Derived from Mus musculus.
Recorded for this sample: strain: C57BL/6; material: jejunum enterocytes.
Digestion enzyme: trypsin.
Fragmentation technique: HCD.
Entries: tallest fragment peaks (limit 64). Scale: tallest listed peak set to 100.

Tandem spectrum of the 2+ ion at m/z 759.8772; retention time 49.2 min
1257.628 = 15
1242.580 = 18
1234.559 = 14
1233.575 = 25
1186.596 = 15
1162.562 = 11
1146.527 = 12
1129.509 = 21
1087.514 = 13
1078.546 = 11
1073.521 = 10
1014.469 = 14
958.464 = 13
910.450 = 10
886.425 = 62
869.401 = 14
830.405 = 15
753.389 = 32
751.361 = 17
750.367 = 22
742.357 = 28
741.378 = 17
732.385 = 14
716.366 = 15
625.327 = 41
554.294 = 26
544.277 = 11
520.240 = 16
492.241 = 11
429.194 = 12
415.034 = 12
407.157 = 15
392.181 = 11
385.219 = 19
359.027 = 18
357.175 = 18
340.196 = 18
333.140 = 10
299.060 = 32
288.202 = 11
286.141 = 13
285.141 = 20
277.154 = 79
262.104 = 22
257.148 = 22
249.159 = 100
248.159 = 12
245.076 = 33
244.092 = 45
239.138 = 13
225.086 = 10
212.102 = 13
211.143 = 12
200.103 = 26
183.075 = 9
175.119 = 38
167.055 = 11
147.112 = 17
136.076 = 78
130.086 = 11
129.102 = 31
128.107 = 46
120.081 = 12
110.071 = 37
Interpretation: IYLDGAPNKDVAQD, 99%
Matched intensity: 48% | Protein: Ubiquitin carboxyl-terminal hydrolase 47 (Usp47, Q8BY87) | Stretches of unproven order: I1-Y2, G5-A6, P7-D10, Q13-D14
Peak identities:
136.076  imm(Y)
244.092  y2-H2O
245.076  y2-NH3
249.159  a2
262.104  y2
277.154  b2
286.141  int LDG
333.140  y3
340.196  int PNK
357.175  int LDGA
392.181  int YLD
544.277  b10++
554.294  int PNKDV
625.327  int PNKDVA
751.361  precursor-NH3++
869.401  y8-NH3
886.425  y8
1014.469  y10
1129.509  y11
1186.596  b11
1242.580  y12
1257.628  b12